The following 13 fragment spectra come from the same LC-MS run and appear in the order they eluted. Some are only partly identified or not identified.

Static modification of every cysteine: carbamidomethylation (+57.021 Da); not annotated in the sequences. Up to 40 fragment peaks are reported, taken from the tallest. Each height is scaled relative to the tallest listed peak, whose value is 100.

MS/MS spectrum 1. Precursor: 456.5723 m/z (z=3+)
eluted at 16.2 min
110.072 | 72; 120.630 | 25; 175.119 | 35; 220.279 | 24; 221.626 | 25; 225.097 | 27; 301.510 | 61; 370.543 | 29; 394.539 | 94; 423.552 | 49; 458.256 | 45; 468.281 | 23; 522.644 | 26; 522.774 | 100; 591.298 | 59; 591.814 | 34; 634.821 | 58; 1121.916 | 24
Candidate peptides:
- VSHEVEREQVR 0.95
Backbone bonds with an ion: 5 of 10
Fragment matches:
110.072 imm H
175.119 y1
225.097 internal-SH
394.539 y9^3
423.552 y10^3
458.256 y7^2
522.774 y8^2
591.298 y9^2
634.821 y10^2

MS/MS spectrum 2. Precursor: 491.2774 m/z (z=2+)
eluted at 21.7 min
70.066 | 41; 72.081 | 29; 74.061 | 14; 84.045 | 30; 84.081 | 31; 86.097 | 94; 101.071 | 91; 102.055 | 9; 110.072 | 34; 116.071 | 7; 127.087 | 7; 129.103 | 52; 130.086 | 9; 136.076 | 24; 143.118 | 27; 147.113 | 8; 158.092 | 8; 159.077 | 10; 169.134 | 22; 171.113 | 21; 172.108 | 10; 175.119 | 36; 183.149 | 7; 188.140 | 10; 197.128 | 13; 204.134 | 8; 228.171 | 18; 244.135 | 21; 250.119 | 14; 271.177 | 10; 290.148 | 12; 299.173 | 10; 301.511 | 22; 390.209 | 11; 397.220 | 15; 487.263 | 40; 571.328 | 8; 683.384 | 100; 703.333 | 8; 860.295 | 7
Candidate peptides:
- LGQPVPAGSR 0.70
Fragment matches:
70.066 imm P
72.081 imm V
84.045 imm Q-17
86.097 imm L/I
101.071 imm Q
143.118 a2
158.092 y1-17
169.134 internal-PV-28
171.113 b2
175.119 y1
197.128 internal-PV
244.135 y5^2
271.177 a3
299.173 b3
390.209 y4
397.220 y8-18^2
487.263 y5
683.384 y7

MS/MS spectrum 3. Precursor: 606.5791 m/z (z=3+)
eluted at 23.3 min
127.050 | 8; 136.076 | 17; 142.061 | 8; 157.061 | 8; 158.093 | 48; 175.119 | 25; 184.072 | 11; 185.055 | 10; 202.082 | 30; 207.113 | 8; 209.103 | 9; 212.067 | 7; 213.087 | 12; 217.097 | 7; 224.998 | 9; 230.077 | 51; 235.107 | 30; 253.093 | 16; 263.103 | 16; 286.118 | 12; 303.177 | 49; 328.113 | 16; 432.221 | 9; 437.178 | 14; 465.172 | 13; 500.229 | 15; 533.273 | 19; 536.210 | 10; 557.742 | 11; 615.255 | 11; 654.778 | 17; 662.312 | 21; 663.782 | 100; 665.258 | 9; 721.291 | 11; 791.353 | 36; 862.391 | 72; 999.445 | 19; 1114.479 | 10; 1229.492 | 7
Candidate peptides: unassigned

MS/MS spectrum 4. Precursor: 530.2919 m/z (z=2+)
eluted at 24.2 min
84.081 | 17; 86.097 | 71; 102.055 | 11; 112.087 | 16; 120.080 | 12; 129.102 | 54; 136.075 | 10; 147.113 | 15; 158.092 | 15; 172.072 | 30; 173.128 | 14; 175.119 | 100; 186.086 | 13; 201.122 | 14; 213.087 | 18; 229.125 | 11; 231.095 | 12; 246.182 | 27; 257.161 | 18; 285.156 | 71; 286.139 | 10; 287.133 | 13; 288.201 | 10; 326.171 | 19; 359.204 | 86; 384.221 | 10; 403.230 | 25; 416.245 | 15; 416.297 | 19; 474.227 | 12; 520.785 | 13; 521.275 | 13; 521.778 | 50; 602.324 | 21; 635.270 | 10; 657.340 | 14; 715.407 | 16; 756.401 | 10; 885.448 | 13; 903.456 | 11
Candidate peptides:
- RVNMVGVER 0.45
Fragment matches:
102.055 imm E
158.092 y1-17
175.119 y1
287.133 y2-17
403.230 y3
521.275 parent-18^2
521.778 parent-17^2
657.340 b6
756.401 b7
885.448 b8
903.456 y8

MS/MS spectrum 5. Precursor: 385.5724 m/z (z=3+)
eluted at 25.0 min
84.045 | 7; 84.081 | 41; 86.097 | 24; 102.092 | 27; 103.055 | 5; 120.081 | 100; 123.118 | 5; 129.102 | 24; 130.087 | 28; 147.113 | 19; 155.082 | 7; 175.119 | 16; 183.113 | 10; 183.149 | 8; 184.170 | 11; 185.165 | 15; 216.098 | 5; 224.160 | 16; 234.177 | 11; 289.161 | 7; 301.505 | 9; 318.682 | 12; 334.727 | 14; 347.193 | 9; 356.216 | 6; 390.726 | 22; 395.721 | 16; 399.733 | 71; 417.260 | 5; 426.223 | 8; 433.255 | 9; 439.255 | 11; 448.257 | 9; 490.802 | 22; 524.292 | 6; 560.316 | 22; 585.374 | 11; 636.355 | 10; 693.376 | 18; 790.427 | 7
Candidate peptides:
- RRVELGSPIK 0.85
Backbone bonds with an ion: 4 of 9
Fragment matches:
84.045 imm E-18
84.081 imm K-17
86.097 imm L/I
129.102 y1-18
130.087 y1-17
147.113 y1
356.216 b6^2
390.726 b7-18^2
399.733 b7^2
439.255 b8-18^2
448.257 b8^2
490.802 y9-18^2
524.292 b4-17
Probably co-isolated: FGGTPGPLHNR, charge 3, m/z 384.87; its peaks: y1 175.119, y2 289.161, y3 426.223, y5 636.355, y6 693.376, y7 790.427

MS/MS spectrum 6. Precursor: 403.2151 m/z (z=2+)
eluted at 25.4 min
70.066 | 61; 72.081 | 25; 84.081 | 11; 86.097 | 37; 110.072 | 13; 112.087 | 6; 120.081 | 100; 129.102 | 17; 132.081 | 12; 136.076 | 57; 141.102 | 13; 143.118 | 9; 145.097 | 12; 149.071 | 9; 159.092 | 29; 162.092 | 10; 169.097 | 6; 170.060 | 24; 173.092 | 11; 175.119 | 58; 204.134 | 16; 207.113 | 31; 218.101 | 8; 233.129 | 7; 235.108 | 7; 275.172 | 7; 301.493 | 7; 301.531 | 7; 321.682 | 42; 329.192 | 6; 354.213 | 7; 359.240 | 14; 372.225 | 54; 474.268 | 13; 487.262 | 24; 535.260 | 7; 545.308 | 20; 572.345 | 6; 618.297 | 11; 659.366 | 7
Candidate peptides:
- YPADLAR 0.90
Backbone bonds with an ion: 5 of 6
Fragment matches:
70.066 imm P
86.097 imm L/I
112.087 imm R-17
136.076 imm Y
175.119 y1
233.129 a2
321.682 y6^2
359.240 y3
474.268 y4
545.308 y5

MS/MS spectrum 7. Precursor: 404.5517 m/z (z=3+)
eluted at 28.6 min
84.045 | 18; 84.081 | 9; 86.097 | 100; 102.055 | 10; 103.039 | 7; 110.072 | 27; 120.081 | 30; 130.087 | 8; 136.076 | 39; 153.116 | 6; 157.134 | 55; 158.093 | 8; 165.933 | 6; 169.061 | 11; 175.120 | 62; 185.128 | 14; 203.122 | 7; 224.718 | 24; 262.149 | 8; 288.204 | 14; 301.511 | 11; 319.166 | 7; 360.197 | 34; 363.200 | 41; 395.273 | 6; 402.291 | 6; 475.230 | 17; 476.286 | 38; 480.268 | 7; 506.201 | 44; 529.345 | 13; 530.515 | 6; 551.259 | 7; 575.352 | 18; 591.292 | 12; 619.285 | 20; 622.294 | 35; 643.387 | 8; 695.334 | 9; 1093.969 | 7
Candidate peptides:
- EGAEHLVLTSR 0.95
Backbone bonds with an ion: 5 of 10
Fragment matches:
84.045 imm E-18
86.097 imm L/I
102.055 a1
110.072 imm H
158.093 y1-17
169.061 b2-18
175.120 y1
262.149 y2
363.200 y3
476.286 y4
506.201 b5-18
575.352 y5
619.285 b6-18

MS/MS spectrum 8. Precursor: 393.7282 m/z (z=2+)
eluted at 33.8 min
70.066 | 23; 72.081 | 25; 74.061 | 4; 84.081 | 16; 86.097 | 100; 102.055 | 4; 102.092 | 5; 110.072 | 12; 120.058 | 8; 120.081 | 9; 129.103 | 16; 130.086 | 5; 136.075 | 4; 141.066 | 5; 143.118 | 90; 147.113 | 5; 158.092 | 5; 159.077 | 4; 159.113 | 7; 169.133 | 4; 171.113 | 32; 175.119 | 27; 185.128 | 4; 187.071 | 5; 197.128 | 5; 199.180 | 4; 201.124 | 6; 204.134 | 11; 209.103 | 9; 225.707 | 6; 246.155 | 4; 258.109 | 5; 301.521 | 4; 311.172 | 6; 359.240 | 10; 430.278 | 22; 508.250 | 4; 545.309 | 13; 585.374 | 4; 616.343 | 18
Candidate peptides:
- GLADALAR 0.95
Backbone bonds with an ion: 6 of 7
Fragment matches:
86.097 imm L/I
143.118 a2
158.092 y1-17
159.077 internal-AD-28
171.113 b2
175.119 y1
185.128 internal-LA
187.071 internal-AD
246.155 y2
258.109 internal-ADA
359.240 y3
430.278 y4
545.309 y5
616.343 y6

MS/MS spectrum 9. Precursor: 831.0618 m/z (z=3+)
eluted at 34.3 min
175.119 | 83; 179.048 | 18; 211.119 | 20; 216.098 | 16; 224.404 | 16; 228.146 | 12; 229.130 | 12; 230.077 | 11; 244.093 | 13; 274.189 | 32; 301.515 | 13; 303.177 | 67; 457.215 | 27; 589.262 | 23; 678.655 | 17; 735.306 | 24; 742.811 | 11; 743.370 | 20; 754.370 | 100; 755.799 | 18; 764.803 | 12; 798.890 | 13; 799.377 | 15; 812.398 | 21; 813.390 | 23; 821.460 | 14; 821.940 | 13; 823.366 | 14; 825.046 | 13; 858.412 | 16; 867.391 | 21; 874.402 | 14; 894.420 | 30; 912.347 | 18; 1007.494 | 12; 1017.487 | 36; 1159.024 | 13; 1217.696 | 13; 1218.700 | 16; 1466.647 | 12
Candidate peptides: no confident match

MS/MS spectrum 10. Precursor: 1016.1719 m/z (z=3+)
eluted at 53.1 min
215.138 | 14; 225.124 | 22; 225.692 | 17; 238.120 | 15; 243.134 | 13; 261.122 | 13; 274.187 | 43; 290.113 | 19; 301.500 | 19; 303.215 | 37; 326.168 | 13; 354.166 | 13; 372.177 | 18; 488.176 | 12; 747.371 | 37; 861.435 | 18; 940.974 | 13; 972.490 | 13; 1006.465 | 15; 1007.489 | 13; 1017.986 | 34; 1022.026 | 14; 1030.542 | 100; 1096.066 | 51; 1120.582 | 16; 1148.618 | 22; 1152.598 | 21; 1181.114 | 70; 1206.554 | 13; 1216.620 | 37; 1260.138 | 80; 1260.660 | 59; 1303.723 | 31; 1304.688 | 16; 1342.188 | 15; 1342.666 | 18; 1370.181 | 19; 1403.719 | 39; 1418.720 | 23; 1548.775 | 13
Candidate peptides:
- GSYGYSAGLMPTSFRPGETLIGTAAEEKR 0.90
Backbone bonds with an ion: 9 of 28
Fragment matches:
215.138 internal-TL
290.113 b3-18
303.215 y2
861.435 y8
1022.026 y19-17^2
1030.542 y19^2
1096.066 y20^2
1152.598 y21^2
1181.114 y22^2
1216.620 y23^2
1260.138 y24^2
1370.181 y26^2

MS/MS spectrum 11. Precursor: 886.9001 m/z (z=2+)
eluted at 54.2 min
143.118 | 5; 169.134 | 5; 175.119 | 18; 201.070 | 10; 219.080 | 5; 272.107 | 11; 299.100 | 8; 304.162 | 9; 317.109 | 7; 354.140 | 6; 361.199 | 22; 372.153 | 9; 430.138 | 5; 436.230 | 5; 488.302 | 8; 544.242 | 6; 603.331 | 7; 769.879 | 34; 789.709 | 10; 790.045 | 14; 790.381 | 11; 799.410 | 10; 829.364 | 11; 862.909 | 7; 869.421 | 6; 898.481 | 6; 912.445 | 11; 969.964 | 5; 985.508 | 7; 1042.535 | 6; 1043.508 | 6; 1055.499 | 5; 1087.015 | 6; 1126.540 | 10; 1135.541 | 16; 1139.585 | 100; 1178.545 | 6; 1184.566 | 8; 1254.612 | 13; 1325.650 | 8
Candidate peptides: unassigned

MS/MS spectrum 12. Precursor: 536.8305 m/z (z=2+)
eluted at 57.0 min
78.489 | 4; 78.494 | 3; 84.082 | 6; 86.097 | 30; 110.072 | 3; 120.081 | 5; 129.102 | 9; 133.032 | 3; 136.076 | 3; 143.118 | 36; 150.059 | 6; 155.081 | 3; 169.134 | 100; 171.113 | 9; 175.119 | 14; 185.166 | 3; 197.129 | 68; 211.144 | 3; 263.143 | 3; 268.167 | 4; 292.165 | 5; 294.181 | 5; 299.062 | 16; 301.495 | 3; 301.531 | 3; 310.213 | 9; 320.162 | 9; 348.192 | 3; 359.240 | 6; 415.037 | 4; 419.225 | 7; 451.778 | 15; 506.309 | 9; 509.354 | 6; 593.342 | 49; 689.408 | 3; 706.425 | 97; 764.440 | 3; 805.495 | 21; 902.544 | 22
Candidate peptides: unidentified

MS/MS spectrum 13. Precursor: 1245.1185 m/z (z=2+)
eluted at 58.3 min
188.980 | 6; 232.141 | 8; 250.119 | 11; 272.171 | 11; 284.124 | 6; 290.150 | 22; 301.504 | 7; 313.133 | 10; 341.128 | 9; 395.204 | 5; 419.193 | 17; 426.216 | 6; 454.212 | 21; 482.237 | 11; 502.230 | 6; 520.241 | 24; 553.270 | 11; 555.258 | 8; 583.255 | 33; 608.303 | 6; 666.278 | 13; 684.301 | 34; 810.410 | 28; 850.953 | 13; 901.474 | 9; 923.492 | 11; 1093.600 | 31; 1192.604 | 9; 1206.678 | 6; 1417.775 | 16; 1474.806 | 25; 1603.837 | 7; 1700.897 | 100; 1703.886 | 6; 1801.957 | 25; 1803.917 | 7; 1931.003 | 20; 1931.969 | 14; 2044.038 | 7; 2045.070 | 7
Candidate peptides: no reliable match

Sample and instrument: Material from Streptomyces peucetius subsp. caesius was analysed. Peptides were generated by digestion with trypsin. For these measurements the instrument was Q Exactive HF and fragmentation was done by HCD.